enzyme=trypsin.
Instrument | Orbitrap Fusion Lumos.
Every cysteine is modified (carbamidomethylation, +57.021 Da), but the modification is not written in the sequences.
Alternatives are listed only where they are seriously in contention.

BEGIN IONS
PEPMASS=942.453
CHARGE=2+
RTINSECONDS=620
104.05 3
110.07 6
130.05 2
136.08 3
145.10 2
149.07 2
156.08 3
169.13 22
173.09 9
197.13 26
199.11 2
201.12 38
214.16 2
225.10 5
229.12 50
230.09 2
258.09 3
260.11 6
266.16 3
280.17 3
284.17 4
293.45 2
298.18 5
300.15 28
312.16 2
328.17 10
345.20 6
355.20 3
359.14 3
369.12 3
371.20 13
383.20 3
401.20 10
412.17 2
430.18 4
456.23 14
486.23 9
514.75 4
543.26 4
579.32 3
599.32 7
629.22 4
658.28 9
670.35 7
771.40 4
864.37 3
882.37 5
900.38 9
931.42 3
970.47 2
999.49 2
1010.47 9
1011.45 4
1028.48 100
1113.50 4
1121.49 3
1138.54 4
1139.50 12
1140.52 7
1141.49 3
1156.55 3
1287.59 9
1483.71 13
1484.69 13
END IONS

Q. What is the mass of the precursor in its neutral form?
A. Neutral mass = 2 × (m/z − 1.00728) = 1882.891 Da.

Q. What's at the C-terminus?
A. Lysine [K].

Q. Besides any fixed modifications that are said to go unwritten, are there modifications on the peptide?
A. Modifications to report: none.

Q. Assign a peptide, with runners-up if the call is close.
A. DLATPVMQPCTALDSHK (confidence 0.99)

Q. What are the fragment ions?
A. imm M (104.05); imm H (110.07); internal AT-CO (145.10); internal PV-CO (169.13); internal AT (173.09); internal PV (197.13); internal TP (199.11); a2 (201.12); internal SH (225.10); b2 (229.12); internal PC-CO (230.09); internal PC (258.09); internal MQ (260.11); y2-H2O (266.16); internal TPV-H2O (280.17); y2 (284.17); internal TPV (298.18); b3 (300.15); internal PVM (328.17); internal PCT (359.14); y3 (371.20); b4-H2O (383.20); b4 (401.20); internal PCTA (430.18); internal PVMQ (456.23); y4 (486.23); y9 2+ (514.75); internal PCTAL (543.26); b6-H2O (579.32); y5 (599.32); internal PCTALD (658.28); y6 (670.35); y7 (771.40); y8 (931.42); y9-H2O (1010.47); y9-NH3 (1011.45); y9 (1028.48); b10 (1113.50); y10-H2O (1138.54); y10-NH3 (1139.50); y10 (1156.55); y11 (1287.59); y13 (1483.71)

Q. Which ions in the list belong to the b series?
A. b2, b3, b4 and b10.

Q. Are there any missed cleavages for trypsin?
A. No.

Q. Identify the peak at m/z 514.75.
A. The ion y9 2+ accounts for m/z 514.75: the last 9 residues (PCTALDSHK), charge 2+.